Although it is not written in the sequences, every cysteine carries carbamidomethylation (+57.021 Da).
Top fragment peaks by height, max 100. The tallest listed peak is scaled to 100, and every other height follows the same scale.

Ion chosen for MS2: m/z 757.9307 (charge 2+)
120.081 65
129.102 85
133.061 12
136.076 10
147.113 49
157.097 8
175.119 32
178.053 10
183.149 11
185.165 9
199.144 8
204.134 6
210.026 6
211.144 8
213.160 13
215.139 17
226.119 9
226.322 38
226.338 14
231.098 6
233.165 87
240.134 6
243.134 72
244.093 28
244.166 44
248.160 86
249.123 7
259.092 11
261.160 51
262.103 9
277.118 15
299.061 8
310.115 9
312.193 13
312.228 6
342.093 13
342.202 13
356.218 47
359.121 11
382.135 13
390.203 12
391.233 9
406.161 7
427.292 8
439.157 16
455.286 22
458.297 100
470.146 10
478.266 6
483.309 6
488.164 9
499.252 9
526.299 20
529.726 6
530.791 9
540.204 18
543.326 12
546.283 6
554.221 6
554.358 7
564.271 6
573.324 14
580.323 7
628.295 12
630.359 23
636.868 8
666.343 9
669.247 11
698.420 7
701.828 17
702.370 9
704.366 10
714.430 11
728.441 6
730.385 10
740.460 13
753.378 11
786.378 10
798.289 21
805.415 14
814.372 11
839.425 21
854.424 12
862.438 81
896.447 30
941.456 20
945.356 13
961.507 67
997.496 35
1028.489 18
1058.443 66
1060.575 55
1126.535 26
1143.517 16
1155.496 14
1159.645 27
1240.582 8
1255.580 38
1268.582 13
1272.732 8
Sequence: IEIVVVGTGNKTER, 0.99
Source protein: NADH dehydrogenase [ubiquinone] 1 alpha subcomplex assembly factor 3 (Ndufaf3, O08776); Position in protein: 113-126; Organism: Rattus norvegicus; Precursor neutral mass: 1513.847 Da; Residues the ladder does not order: I1-E2, G9-E13
Annotated peaks:
ion	m/z
y1 +R	175.119
y6	704.366
y7 +T	805.415
y8 +G	862.438
y9 +V	961.507
y10 +V	1060.575
y10++	530.791
y11 +V	1159.645
y11++	580.323
y12 +I	1272.732
y12++	636.868
b2 +IE	243.134
b3 +I	356.218
b4 +V	455.286
b5 +V	554.358
a2	215.139
a4	427.292
internal IVV	312.228
internal EIV	342.202
Looks chimeric with: LFEETGHEDPITK [z=2] - y1 147.113, y2 248.160, b2 261.160, b3 390.203, y4 458.297, y5 573.324, y6 702.370, b7 814.372, y7 839.425, y8 896.447, y9 997.496, b9 1058.443, y10 1126.535, b10 1155.496, y11 1255.580, b11 1268.582

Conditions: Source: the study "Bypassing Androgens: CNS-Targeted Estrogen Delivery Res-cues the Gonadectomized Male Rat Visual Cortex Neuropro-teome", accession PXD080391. Source organism: Rattus norvegicus. Sample details: strain: Brown Norway; material: visual cortex. The protease used was trypsin. Instrument of acquisition: Orbitrap Exploris 480.